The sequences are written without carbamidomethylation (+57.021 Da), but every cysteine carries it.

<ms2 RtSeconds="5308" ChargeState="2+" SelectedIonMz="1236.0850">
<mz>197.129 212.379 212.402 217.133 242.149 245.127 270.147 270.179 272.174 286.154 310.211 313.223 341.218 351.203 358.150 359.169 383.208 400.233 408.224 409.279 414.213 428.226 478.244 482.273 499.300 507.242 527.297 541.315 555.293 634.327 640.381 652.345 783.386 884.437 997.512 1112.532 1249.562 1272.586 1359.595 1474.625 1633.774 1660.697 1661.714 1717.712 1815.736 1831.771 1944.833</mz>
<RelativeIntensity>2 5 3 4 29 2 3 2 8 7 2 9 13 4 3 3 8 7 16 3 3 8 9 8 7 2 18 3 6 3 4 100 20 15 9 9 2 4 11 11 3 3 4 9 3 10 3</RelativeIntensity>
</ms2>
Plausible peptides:
1) AGLVWINGWDSCDITMPFGGFK (low)
2) AGLVWINGWDSCDLTMPFGGFK (low)
Leucine and isoleucine cannot be told apart here.
Measured neutral mass: 2470.155 Da
Peak labels for the leading candidate: 217.133 [PF-CO internal], 242.149 [b3], 245.127 [PF internal], 270.179 [GLV internal], 286.154 [VW internal], 313.223 [a4], 341.218 [b4], 351.203 [y3], 358.150 [NGW internal], 359.169 [PFGG internal], 408.224 [y4], 414.213 [WIN internal], 499.300 [a5], 527.297 [b5], 555.293 [y5], 640.381 [b6], 652.345 [y6], 783.386 [y7], 884.437 [y8], 997.512 [b9], 1112.532 [b10], 1272.586 [y11], 1359.595 [b12], 1474.625 [b13], 1660.697 [y14], 1661.714 [y14 13C], 1717.712 [y15], 1831.771 [y16], 1944.833 [y17]

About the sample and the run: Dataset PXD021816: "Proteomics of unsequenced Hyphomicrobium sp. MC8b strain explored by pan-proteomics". The sample is from Hyphomicrobium sp. MC8b. Conditions of this sample: strain: MC8b; material: cells; medium: mineral minimal medium; time: exponential phase; genome: PRJEB40967. The digest was prepared with trypsin. MS/MS acquired on Q Exactive HF.